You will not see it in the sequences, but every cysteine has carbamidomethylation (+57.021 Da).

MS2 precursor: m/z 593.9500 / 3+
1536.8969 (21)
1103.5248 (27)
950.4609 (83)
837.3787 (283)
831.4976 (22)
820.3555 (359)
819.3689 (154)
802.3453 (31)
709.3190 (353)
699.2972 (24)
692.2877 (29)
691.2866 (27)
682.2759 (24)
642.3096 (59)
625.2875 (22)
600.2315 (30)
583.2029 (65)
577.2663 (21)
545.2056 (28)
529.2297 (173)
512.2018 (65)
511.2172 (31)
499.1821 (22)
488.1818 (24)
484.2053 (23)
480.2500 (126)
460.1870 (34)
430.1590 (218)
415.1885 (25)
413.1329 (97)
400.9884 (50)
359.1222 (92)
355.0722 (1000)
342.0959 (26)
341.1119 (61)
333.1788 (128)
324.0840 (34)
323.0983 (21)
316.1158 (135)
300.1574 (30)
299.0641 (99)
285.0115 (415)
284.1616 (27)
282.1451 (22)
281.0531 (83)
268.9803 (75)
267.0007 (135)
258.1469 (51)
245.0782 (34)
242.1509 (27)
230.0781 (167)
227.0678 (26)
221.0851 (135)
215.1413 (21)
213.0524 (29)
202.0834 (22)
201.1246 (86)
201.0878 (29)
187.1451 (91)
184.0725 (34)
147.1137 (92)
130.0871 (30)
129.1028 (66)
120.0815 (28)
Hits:
1. NDEAVLSTIQN(deam)NFGEK: 50%
2. NDEAVLSTIQNN(deam)FGEK: 40%
The peaks do not settle the modification site.
Annotated peaks, taking the likeliest candidate: y1 (147.1137); y3 (333.1788); y4 (480.2500); y6 (709.3190); y7 (837.3787); y8 (950.4609); b2 (230.0781); b3 (359.1222); b4 (430.1590); b5 (529.2297); b6 (642.3096); y1-H2O (129.1028); y1-NH3 (130.0871); y2-H2O (258.1469); y5-NH3 (577.2663); y6-NH3 (692.2877); y7-H2O (819.3689); y7-NH3 (820.3555); b2-NH3 (213.0524); b3-H2O (341.1119); b3-NH3 (342.0959); b4-NH3 (413.1329); b5-H2O (511.2172); b5-NH3 (512.2018); b6-NH3 (625.2875); a2 (202.0834); int(TI-CO) (187.1451); int(EA) (201.0878); int(LS) (201.1246); int(TI) (215.1413); int(DE-H2O) (227.0678); int(IQ) (242.1509); int(DE) (245.0782); int(EAV-H2O) (282.1451); int(EAV) (300.1574); int(DEA) (316.1158); F immonium (120.0815)

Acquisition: The sample originates from Homo sapiens. The digestion used trypsin. Fragmentation was carried out by HCD.